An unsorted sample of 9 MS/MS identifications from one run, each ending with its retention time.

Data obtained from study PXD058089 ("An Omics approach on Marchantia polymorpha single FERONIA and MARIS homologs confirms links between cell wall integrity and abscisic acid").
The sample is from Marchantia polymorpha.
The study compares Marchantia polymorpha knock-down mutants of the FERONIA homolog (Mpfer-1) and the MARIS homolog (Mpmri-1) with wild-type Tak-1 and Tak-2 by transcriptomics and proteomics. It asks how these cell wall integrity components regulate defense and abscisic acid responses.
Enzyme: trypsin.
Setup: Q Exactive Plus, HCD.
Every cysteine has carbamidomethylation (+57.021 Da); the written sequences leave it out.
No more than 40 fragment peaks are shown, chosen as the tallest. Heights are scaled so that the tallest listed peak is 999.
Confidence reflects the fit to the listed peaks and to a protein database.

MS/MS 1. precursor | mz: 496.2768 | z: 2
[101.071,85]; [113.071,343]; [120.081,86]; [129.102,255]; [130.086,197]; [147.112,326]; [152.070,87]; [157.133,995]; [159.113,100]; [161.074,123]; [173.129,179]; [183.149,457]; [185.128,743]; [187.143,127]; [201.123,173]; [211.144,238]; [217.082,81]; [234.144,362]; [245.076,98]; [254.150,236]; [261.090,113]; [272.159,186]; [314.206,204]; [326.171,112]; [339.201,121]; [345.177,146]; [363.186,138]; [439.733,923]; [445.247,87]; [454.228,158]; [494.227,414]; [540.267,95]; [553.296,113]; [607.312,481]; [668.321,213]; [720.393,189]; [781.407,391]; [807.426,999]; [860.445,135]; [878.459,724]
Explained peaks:
mz,ion
129.102,y1-H2O
130.086,y1-NH3
147.112,y1
157.133,a2
173.129,int(SL-CO)
185.128,b2
201.123,int(SL)
217.082,int(ES)
234.144,y2
254.150,b3-H2O
261.090,int(ME)
272.159,b3
314.206,int(SLL)
345.177,y3-H2O
363.186,y3
439.733,y8^2
445.247,int(SLLM)
494.227,y4
607.312,y5
720.393,y6
807.426,y7
860.445,y8-H2O
878.459,y8
Rank 1: LASLLMESK 99%
Recorded at 60.1 min

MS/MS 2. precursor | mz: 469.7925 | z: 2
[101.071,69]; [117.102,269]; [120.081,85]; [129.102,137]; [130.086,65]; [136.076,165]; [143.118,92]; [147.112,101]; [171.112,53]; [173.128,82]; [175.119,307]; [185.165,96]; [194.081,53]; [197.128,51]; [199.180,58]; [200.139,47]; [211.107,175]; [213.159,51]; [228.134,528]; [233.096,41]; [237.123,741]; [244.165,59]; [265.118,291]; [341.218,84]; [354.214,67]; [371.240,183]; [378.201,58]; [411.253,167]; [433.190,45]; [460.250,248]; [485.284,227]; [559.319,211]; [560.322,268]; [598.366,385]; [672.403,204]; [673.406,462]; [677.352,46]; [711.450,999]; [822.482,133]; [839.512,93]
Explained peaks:
mz,ion
101.071,immonium Q
175.119,y1
197.128,int(PV)
200.139,a2
211.107,b2-NH3
228.134,b2
341.218,b3
354.214,y3-NH3
371.240,y3
485.284,y4
598.366,y5
711.450,y6
822.482,y7-NH3
839.512,y7
Rank 1: VQLLNPVR 99%
Recorded at 56.6 min

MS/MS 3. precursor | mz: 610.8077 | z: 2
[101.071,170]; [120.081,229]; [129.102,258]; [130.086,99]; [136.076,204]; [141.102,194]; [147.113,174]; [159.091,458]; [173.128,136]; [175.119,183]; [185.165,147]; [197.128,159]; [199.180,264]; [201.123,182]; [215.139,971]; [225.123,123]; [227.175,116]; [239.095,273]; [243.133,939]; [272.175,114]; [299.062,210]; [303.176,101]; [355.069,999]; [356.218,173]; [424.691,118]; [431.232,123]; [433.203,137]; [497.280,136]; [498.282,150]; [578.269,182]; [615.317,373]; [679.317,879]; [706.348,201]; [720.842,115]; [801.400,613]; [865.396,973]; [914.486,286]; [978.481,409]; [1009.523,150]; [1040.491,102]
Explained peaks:
mz,ion
101.071,immonium Q
159.091,immonium W
175.119,y1
199.180,int(II-CO)
215.139,a2
225.123,b2-H2O
227.175,int(II)
243.133,b2
303.176,y3
356.218,b3
424.691,y7-NH3^2
431.232,y4
433.203,y7^2
578.269,y5
615.317,y6-CH4SO
679.317,y6
801.400,y7-CH4SO
865.396,y7
914.486,y8-CH4SO
978.481,y8
Rank 1: EIIWTM(ox)QGAR 99%
Recorded at 55.3 min

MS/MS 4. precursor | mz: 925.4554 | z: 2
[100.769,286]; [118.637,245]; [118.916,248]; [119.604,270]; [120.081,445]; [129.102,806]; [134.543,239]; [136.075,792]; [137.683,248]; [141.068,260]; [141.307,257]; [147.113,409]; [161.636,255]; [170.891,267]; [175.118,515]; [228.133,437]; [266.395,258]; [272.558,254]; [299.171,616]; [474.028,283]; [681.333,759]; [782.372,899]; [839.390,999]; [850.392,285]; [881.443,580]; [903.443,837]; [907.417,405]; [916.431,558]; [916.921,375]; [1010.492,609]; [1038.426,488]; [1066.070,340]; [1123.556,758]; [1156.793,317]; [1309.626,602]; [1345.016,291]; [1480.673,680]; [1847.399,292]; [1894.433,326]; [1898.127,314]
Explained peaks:
mz,ion
120.081,immonium F
175.118,y1
228.133,b2
299.171,b3
681.333,y7
782.372,y8
881.443,y9
916.431,parent-H2O^2
916.921,parent-NH3^2
1010.492,y10
1123.556,y11
1309.626,y13
1480.673,y15
Rank 1: LNAAGNGELEVTGGTGSFR 99%
Recorded at 69.5 min

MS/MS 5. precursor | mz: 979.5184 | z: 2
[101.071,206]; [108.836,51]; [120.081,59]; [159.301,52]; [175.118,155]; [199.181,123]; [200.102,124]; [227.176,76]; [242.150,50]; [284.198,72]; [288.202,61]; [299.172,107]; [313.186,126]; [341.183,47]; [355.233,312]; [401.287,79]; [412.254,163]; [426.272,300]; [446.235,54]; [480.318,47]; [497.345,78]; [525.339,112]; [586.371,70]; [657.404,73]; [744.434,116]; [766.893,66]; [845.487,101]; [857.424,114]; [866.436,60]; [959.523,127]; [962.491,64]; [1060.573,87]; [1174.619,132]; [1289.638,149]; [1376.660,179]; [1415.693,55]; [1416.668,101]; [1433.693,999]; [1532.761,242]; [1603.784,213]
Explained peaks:
mz,ion
101.071,immonium Q
175.118,y1
199.181,a2
200.102,int(QA)
227.176,b2
242.150,int(LQ)
288.202,y2
299.172,int(QAV)
313.186,int(LQA)
355.233,b3
401.287,y3
412.254,int(LQAV)
426.272,b4
497.345,a5
525.339,b5
586.371,y5
657.404,y6
744.434,y7
766.893,y15^2
845.487,y8
857.424,y17-H2O^2
866.436,y17^2
959.523,y9
1060.573,y10
1174.619,y11
1289.638,y12
1376.660,y13
1415.693,y14-H2O
1416.668,y14-NH3
1433.693,y14
1532.761,y15
1603.784,y16
Rank 1: ILQAVGSDNTNTSANALIR 99%
Recorded at 71.1 min

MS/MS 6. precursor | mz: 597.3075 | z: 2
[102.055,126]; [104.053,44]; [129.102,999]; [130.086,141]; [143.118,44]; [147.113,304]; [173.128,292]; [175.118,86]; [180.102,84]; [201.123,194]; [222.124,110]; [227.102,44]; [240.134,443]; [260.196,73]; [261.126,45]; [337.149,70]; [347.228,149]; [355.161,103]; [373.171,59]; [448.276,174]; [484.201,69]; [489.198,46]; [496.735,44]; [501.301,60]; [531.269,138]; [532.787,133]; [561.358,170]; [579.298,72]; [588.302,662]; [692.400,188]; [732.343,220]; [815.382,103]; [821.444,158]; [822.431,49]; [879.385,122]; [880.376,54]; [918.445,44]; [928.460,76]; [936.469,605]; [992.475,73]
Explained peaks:
mz,ion
102.055,a1
104.053,immonium M
129.102,y1-H2O
130.086,y1-NH3
147.113,y1
173.128,int(SL-CO)
201.123,int(SL)
240.134,b2-H2O
260.196,y2
347.228,y3
355.161,b3-H2O
373.171,b3
448.276,y4
484.201,b4-H2O
489.198,int(DEML)
532.787,y9^2
561.358,y5
588.302,parent-H2O^2
692.400,y6
821.444,y7
936.469,y8
Rank 1: EKDEMLTSLK 99%
Recorded at 42.2 min

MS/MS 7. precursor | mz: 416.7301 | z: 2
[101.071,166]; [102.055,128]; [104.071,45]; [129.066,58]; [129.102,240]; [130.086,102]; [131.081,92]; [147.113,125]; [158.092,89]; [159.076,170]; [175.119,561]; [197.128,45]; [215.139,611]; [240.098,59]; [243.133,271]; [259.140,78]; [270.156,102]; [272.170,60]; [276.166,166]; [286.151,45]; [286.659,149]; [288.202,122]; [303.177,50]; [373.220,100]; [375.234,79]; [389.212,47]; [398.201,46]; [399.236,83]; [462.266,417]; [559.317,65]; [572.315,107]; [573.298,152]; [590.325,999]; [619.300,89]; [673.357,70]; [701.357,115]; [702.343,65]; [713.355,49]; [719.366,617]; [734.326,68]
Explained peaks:
mz,ion
101.071,immonium Q
102.055,immonium E
158.092,y1-NH3
175.119,y1
215.139,a2
243.133,b2
259.140,y2-NH3
276.166,y2
286.659,y5-H2O^2
375.234,y3
462.266,y4
572.315,y5-H2O
573.298,y5-NH3
590.325,y5
701.357,y6-H2O
702.343,y6-NH3
719.366,y6
Rank 1: IEQSVTR 99%
Recorded at 13.2 min

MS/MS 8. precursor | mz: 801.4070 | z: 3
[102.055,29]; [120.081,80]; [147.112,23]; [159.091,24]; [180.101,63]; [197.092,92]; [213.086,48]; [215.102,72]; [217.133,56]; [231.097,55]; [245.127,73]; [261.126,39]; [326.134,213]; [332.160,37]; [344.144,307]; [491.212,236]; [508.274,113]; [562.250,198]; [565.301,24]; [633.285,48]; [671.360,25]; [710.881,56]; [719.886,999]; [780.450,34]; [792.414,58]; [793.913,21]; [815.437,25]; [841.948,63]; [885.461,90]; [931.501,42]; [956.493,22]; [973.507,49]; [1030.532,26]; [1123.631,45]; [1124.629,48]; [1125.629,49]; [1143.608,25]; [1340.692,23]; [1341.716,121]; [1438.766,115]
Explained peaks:
mz,ion
102.055,immonium E
120.081,immonium F
147.112,y1
197.092,b2-H2O
213.086,int(TE-H2O)
215.102,b2
217.133,int(PF-CO)
231.097,int(TE)
245.127,int(PF)
326.134,b3-H2O
332.160,int(SPF)
344.144,b3
491.212,b4
508.274,y4
562.250,b5
633.285,b6
671.360,y13^2
710.881,y14-H2O^2
719.886,y14^2
815.437,y7
841.948,y16^2
885.461,y17^2
956.493,y19^2
973.507,y9
1143.608,y11
1341.716,y13
1438.766,y14
Rank 1: (ac)-ATEFAASPFPPTAVSAGLHPTYK 99%
Recorded at 87.4 min

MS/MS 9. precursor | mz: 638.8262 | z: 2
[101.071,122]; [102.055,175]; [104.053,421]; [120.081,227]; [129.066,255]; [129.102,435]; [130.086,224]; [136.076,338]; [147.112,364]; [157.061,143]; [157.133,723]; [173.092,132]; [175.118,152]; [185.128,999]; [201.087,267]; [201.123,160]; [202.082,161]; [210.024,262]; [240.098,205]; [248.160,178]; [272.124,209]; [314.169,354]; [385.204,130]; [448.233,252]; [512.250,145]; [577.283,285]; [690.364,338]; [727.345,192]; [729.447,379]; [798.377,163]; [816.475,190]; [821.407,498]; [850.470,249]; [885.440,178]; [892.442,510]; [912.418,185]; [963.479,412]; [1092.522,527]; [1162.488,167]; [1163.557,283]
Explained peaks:
mz,ion
102.055,immonium E
104.053,immonium M
129.102,y1-H2O
130.086,y1-NH3
147.112,y1
157.133,a2
173.092,int(AE-CO)
185.128,b2
201.087,int(AE)
248.160,y2
272.124,int(AEA)
314.169,b3
385.204,b4
577.283,y5
690.364,y6
821.407,y7
892.442,y8
963.479,y9
1092.522,y10
1163.557,y11
Rank 1: IAEAAMLEAETK 99%
Recorded at 60.9 min